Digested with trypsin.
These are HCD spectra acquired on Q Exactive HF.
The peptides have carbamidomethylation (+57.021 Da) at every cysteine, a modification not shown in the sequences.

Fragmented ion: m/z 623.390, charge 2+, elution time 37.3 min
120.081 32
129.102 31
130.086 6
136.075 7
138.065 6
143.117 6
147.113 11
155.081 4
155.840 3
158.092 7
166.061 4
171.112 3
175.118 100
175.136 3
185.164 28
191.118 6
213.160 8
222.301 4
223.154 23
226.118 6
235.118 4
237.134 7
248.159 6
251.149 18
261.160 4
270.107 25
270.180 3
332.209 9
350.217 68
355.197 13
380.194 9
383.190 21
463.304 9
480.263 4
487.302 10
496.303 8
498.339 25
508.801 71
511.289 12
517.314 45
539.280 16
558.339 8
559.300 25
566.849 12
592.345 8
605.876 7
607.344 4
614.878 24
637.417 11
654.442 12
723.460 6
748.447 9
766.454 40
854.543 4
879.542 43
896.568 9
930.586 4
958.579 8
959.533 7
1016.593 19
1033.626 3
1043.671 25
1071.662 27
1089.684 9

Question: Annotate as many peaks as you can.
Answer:
158.092,y1-NH3
175.118,y1
185.164,a2
213.160,b2
223.154,HI-CO internal
237.134,VH internal
251.149,HI internal
332.209,b3-H2O
350.217,b3
380.194,HIE internal
463.304,b4
498.339,y4
508.801,y8-NH3(2+)
517.314,y8(2+)
558.339,y9-NH3(2+)
566.849,y9(2+)
592.345,b5
614.878,p-NH3(2+)
637.417,y5-NH3
654.442,y5
748.447,b6
766.454,y6-NH3
879.542,y7-NH3
896.568,y7
930.586,a8
958.579,b8
1016.593,y8-NH3
1033.626,y8
1043.671,a9
1071.662,b9

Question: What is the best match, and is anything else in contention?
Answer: {"LVHIERPILR": "near certain"}

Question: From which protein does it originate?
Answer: Aspartyl aminopeptidase (Dnpep, Q9Z2W0), residues 152 to 161 (shared; other genes: 1).

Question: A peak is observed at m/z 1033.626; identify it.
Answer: m/z 1033.626: y8, the last 8 residues (HIERPILR), charge 1+.

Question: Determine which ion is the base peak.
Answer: Ion y1 is the peak at m/z 175.118: the last residue (R), charge 1+.